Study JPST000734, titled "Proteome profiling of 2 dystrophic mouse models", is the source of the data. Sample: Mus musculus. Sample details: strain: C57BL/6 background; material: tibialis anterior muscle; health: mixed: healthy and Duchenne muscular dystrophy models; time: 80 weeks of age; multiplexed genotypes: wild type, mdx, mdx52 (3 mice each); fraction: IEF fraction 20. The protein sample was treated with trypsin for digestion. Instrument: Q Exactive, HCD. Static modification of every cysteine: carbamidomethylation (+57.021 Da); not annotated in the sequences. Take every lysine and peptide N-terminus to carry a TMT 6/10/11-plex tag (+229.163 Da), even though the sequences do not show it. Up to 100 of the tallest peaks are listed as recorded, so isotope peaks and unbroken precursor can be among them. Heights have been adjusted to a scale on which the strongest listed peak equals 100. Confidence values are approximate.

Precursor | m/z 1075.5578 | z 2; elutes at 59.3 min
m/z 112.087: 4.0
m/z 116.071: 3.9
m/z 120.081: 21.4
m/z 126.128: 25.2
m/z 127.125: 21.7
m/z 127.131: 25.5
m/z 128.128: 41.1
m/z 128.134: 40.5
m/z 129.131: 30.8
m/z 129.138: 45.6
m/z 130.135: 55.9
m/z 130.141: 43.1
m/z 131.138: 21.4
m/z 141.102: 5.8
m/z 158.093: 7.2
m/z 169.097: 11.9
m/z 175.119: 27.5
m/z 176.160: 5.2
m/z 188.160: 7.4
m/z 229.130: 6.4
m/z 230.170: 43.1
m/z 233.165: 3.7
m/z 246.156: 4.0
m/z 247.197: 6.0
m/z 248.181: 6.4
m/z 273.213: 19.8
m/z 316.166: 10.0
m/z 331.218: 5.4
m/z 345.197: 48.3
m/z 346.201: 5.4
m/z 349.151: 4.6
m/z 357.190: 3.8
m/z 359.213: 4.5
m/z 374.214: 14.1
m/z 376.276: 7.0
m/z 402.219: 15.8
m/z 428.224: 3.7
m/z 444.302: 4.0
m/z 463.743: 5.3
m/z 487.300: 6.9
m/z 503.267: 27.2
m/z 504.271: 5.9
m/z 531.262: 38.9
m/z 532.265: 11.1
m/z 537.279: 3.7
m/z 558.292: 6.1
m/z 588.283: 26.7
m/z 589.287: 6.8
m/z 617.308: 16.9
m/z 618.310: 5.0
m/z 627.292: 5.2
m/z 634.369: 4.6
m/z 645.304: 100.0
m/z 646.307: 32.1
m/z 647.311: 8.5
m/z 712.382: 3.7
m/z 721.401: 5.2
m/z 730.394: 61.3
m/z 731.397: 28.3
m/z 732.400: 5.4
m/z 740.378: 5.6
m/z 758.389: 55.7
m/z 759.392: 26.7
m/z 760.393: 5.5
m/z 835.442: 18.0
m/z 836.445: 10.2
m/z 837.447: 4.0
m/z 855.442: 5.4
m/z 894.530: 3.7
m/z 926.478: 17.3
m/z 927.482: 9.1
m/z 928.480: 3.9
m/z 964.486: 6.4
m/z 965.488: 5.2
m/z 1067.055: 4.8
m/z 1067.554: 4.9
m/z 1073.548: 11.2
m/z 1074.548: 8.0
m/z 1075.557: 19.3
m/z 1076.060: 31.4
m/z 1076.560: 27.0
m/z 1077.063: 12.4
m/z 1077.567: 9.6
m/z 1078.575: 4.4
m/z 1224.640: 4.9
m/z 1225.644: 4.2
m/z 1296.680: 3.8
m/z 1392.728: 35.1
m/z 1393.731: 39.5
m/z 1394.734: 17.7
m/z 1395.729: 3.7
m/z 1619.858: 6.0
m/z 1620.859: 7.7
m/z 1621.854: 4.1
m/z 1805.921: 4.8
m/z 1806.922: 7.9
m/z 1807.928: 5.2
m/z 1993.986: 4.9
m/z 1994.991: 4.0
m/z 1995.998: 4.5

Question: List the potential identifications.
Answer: DGEGGLPAFLENSFIGAAR
Match confidence: 99%

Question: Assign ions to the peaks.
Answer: 112.087 = imm R-NH3; 120.081 = imm F; 126.128 = reporter; 127.125 = reporter; 127.131 = reporter; 128.128 = reporter; 128.134 = reporter; 129.131 = reporter; 129.138 = reporter; 130.135 = reporter; 130.141 = reporter; 131.138 = reporter; 141.102 = PA-CO internal; 158.093 = y1-NH3+; 169.097 = PA internal; 175.119 = y1+; 229.130 = y2-NH3+; 230.170 = tag ion; 246.156 = y2+; 316.166 = PAF internal; 345.197 = b1+; 346.201 = b1+ isotope; 349.151 = NSF internal; 357.190 = y4-NH3+; 374.214 = y4+; 402.219 = b2+; 487.300 = y5+; 503.267 = a3+; 504.271 = a3+ isotope; 531.262 = b3+; 532.265 = b3+ isotope; 558.292 = PAFLE internal; 588.283 = b4+; 589.287 = b4+ isotope; 617.308 = a5+; 618.310 = a5+ isotope; 627.292 = b5-H2O+; 634.369 = y6+; 645.304 = b5+; 646.307 = b5+ isotope; 647.311 = b5+ 2nd isotope; 721.401 = y7+; 730.394 = a6+; 731.397 = a6+ isotope; 732.400 = a6+ 2nd isotope; 740.378 = b6-H2O+; 758.389 = b6+; 759.392 = b6+ isotope; 760.393 = b6+ 2nd isotope; 835.442 = y8+; 836.445 = y8+ isotope; 837.447 = y8+ 2nd isotope; 855.442 = b7+; 926.478 = b8+; 927.482 = b8+ isotope; 928.480 = b8+ 2nd isotope; 964.486 = y9+; 965.488 = y9+ isotope; 1067.055 = parent-NH3++; 1067.554 = parent-NH3++ isotope; 1073.548 = b9+; 1074.548 = b9+ isotope; 1075.557 = parent++; 1076.060 = parent++ isotope; 1076.560 = parent++ 2nd isotope; 1077.063 = parent++ 3rd isotope; 1224.640 = y11+; 1225.644 = y11+ isotope; 1392.728 = y13+; 1393.731 = y13+ isotope; 1394.734 = y13+ 2nd isotope; 1395.729 = y13+ 3rd isotope; 1619.858 = y16+; 1620.859 = y16+ isotope; 1621.854 = y16+ 2nd isotope; 1805.921 = y18+; 1806.922 = y18+ isotope; 1807.928 = y18+ 2nd isotope

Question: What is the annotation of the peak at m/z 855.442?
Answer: The m/z 855.442 peak is b7+, meaning the first 7 residues (DGEGGLP), charge 1+.

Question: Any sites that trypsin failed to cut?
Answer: No missed sites.